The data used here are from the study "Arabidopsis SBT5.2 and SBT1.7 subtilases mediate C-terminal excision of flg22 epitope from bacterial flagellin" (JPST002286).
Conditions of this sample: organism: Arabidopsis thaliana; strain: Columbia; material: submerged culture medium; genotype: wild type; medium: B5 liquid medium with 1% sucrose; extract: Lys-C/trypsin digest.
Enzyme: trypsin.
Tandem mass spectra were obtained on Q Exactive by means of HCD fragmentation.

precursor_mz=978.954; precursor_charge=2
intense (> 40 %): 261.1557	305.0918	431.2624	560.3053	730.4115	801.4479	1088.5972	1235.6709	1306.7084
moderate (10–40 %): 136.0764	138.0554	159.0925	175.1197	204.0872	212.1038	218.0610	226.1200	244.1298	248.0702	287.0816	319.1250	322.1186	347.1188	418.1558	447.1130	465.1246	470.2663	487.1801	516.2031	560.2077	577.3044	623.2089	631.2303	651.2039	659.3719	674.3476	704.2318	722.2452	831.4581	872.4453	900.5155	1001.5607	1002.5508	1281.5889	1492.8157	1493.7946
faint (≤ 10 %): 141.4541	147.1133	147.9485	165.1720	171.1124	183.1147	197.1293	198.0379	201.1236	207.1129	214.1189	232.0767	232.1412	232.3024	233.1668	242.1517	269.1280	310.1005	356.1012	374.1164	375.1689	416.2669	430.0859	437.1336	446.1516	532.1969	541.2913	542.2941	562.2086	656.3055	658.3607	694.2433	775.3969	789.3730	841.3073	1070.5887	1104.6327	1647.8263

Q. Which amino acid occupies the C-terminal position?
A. It is lysine (K).

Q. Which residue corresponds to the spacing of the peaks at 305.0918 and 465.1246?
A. The distance between the peaks is 160.0328, which fits the residue mass of cysteine (C) with carbamidomethylation, 160.0306.

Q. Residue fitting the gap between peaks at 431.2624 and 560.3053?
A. The peaks are 129.0429 apart, matching glutamate (E) with residue mass 129.0426.

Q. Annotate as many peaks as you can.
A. 147.11 [y1 +K], 261.16 [y2 +N], 431.26 [y4 +GI], 560.31 [y5 +E], 659.37 [y6 +V], 730.41 [y7 +A], 801.45 [y8 +A], 900.52 [y9 +V], 1001.56 [y10 +T], 1088.60 [y11 +S], 1235.67 [y12 +F], 1306.71 [y13 +A], 218.06 [b2 +C[Carbamidomethyl]G], 305.09 [b3 +S], 465.12 [b4 +C[Carbamidomethyl]], 651.20 [b5 +W], 722.25 [b6 +A], 244.13 [y2-NH3], 542.29 [y5-H2O], 1070.59 [y11-H2O], 287.08 [b3-H2O], 447.11 [b4-H2O], 704.23 [b6-H2O], 623.21 [a5], 694.24 [a6], 171.11 [internal VA], 183.11 [internal TV-H2O], 201.12 [internal TV], 242.15 [internal VAA], 248.07 [internal SC[Carbamidomethyl]], 319.13 [internal C[Carbamidomethyl]W-CO], 347.12 [internal C[Carbamidomethyl]W], 418.16 [internal C[Carbamidomethyl]WA], 159.09 [W immonium]

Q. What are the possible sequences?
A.
1. C[Carbamidomethyl]GSC[Carbamidomethyl]WAFSTVAAVEGINK - 0.99

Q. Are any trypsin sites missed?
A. No, none.

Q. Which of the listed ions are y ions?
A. y1, y2, y4, y5, y6, y7, y8, y9, y10, y11, y12 and y13.

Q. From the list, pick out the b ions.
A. b2, b3, b4, b5 and b6.